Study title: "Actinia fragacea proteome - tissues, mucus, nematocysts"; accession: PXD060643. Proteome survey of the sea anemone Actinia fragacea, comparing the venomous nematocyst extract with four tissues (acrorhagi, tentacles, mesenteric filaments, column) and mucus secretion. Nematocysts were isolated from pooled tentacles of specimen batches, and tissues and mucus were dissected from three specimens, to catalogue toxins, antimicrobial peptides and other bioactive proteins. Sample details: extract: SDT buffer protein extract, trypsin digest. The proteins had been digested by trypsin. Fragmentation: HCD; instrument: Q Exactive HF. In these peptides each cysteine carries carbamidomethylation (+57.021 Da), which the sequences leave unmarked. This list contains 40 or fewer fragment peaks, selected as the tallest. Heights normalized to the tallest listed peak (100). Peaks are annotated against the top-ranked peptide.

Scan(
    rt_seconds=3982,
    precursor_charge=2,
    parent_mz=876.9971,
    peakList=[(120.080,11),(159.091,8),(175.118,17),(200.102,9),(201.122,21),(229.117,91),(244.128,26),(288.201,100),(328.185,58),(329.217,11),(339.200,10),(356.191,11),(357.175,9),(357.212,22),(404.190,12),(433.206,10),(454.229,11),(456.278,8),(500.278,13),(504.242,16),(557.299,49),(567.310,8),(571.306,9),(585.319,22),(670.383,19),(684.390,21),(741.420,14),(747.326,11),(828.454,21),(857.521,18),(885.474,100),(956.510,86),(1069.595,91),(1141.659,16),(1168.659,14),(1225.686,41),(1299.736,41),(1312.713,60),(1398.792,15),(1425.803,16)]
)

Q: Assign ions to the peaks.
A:
y1: 175.118
y2: 288.201
y4: 500.278
y5: 557.299
y6: 670.383
y7: 741.420
y8: 828.454
y9: 885.474
y10: 956.510
y11: 1069.595
y12: 1168.659
y13: 1225.686
y14: 1312.713
y15: 1425.803
b2: 229.117
b3: 328.185
b6: 585.319
b7: 684.390
b6-H2O: 567.310
a2: 201.122
int SGV: 244.128
int AIGP: 339.200
int VLSG: 357.212

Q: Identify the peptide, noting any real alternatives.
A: VEVLSGVLAGSAIGPDIR, probability 99%